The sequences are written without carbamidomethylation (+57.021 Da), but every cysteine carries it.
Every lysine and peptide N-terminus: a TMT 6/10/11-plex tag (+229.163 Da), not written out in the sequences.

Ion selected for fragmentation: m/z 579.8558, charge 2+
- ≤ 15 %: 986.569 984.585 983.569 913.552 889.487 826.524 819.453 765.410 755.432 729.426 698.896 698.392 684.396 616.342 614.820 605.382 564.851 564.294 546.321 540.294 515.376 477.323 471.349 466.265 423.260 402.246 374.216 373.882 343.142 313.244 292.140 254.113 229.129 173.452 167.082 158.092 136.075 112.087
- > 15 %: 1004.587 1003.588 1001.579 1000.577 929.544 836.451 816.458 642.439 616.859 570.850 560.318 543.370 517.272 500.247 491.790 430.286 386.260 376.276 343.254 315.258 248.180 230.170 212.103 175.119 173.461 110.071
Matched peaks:
mz,ion
175.119,y1
517.272,y5
616.342,y6
729.426,y7
816.458,y8
343.254,b1
430.286,b2
543.370,b3
642.439,b4
826.524,b6
913.552,b7
984.585,b8
158.092,y1-NH3
229.129,y2-NH3
500.247,y5-NH3
315.258,a1
515.376,a3
570.850,p-H2O++
112.087,immonium R-NH3
230.170,tag ion
Sequences that fit: {"LSLVPSSAR": "99%"}
Formula: C48[13C]4H92N13[15N]O15 | Theoretical neutral mass: 1157.6971 Da | Error: -0.1 ppm | Share of listed intensity explained: 44% | Backbone bonds with an ion: 7 of 8 | Taxon: Homo sapiens | Neutral mass: 1157.697 Da | Residues whose order the peaks leave open: P5-S6

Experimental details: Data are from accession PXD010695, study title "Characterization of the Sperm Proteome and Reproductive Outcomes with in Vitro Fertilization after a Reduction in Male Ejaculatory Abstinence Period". The biological source of the sample is Homo sapiens. The proteins were cleaved with trypsin. Acquisition details: instrument Orbitrap Fusion, fragmentation HCD.